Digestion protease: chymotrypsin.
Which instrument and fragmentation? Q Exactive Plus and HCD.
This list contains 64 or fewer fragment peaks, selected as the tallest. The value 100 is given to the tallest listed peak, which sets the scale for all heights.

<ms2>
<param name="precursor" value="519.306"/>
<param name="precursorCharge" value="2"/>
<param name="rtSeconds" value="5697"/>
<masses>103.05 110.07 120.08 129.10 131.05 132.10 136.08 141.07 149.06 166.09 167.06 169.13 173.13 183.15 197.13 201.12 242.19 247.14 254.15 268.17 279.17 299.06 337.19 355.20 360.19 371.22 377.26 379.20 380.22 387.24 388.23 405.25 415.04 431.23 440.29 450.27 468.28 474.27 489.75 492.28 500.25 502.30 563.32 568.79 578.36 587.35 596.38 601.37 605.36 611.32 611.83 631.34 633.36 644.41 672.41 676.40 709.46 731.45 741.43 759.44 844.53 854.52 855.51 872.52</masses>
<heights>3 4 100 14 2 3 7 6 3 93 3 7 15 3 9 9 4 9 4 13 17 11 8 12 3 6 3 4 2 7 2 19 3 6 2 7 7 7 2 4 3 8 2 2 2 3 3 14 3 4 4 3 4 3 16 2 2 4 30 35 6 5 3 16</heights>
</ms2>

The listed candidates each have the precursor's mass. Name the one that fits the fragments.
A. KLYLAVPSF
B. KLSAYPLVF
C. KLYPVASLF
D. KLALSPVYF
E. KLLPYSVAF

The answer is C. Count of matched b and y ions: 5 for A, 5 for B, 11 for C, 4 for D and 3 for E.

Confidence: 99%
Identified fragments: 120.08 imm. F, 136.08 imm. Y, 166.09 y1, 169.13 internal PV-CO, 173.13 internal SL-CO, 197.13 internal PV, 201.12 internal SL, 242.19 b2, 268.17 internal PVA, 279.17 y2, 355.20 internal PVAS, 360.19 internal YPV, 371.22 b7-H2O++, 377.26 a3, 380.22 b7++, 387.24 b3-H2O, 388.23 b3-NH3, 405.25 b3, 431.23 internal YPVA, 468.28 internal PVASL, 502.30 b4, 601.37 b5, 633.36 y6, 644.41 a6, 672.41 b6, 731.45 a7, 741.43 b7-H2O, 759.44 b7, 844.53 a8, 854.52 b8-H2O, 855.51 b8-NH3, 872.52 b8